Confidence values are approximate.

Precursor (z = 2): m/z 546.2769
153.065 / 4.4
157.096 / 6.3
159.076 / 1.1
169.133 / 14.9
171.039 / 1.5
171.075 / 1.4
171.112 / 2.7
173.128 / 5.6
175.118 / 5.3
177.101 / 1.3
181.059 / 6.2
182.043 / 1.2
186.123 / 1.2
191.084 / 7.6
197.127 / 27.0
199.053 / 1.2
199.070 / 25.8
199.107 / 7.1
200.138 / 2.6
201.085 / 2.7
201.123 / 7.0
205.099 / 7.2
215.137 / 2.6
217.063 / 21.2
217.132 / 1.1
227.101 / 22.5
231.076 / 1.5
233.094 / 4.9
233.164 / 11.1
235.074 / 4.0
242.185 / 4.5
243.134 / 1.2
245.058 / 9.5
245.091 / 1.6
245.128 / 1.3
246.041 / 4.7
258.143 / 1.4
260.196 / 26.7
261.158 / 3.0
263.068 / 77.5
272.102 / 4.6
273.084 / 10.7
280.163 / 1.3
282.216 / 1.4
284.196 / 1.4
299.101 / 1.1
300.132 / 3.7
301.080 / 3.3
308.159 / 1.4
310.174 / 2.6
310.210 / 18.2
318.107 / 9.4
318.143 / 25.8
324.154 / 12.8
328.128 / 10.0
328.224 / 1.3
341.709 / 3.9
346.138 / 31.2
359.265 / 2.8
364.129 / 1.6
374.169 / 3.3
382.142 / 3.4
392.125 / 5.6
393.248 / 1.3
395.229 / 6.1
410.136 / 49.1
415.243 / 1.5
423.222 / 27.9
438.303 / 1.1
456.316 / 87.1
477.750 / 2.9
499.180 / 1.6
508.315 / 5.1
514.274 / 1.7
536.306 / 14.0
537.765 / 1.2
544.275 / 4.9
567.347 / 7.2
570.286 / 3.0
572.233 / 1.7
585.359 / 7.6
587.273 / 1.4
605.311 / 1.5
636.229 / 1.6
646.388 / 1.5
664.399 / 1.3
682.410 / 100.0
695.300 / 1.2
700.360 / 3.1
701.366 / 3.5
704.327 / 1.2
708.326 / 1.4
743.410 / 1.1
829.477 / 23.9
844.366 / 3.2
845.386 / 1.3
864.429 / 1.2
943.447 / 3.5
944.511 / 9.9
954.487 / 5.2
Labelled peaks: int(PV-28) at 169.133, int(PV) at 197.127, b2-64 at 199.070, int(PE-28) at 199.107, int(FP-28) at 217.132, int(PE) at 227.101, a2 at 235.074, y2-18 at 242.185, b2-18 at 245.058, int(FP) at 245.128, y2 at 260.196, b2 at 263.068, int(PVI) at 310.210, int(PEP) at 324.154, y6(2+) at 341.709, b3-64 at 346.138, y3 at 359.265, int(FPE) at 374.169, a3 at 382.142, b3-18 at 392.125, b3 at 410.136, y7(2+) at 415.243, int(PEPV) at 423.222, y4-18 at 438.303, y4 at 456.316, p-64(2+) at 514.274, int(PEPVI) at 536.306, p-17(2+) at 537.765, y5-18 at 567.347, b5-64 at 572.233, y5 at 585.359, b5 at 636.229, y6-18 at 664.399, y6 at 682.410, y7 at 829.477, y8 at 944.511
Rank 1: M[Oxidation]DFPEPVIK
Probability: 0.99
PTMs: oxidation on M1
Molecular formula: C50H78N10O15S
Matched intensity: 72%
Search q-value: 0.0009
Observed mass: 1090.539 Da

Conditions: Enzymatic digestion was performed using trypsin. Instrument used: Q Exactive.